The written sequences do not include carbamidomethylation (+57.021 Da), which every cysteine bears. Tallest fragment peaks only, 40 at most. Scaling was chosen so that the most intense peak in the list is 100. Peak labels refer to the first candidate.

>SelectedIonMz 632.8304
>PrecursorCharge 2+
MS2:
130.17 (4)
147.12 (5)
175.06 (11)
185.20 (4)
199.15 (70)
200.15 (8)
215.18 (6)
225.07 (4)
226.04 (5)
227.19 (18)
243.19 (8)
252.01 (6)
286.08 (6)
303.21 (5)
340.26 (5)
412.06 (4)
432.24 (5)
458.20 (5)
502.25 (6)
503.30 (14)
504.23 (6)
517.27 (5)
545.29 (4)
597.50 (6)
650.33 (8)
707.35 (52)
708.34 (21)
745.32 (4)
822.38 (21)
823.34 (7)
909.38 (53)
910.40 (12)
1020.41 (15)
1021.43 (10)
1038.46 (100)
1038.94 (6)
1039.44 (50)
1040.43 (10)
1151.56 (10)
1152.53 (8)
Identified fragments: {"y1": 175.06, "y2": 303.21, "y4": 503.30, "y5": 650.33, "y6": 707.35, "y7": 822.38, "y8": 909.38, "y9": 1038.46, "y10": 1151.56, "b2": 227.19, "y2-NH3": 286.08, "y9-H2O": 1020.41, "b7-NH3": 745.32, "a2": 199.15, "y4 isotope": 504.23, "y6 isotope": 708.34, "y7 isotope": 823.34, "y8 isotope": 910.40, "y10 isotope": 1152.53}
Candidate sequences:
- IIESN(deam)GFSIQR (confidence 0.98)
Formula: C55H89N15O19
Calculated mass: 1263.6459 Da
Precursor mass error: +0.3 ppm
Backbone bonds with an ion: 9 of 10
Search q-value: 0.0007
Taxon: Trichodesmium erythraeum
Precursor neutral mass: 1263.646 Da

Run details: The biological source of the sample is Trichodesmium erythraeum IMS101. Sample conditions: strain: IMS101. The protein sample was treated with trypsin for digestion. MS/MS acquired on Orbitrap Fusion. MS2 resolution: low (0.5 m/z tolerance).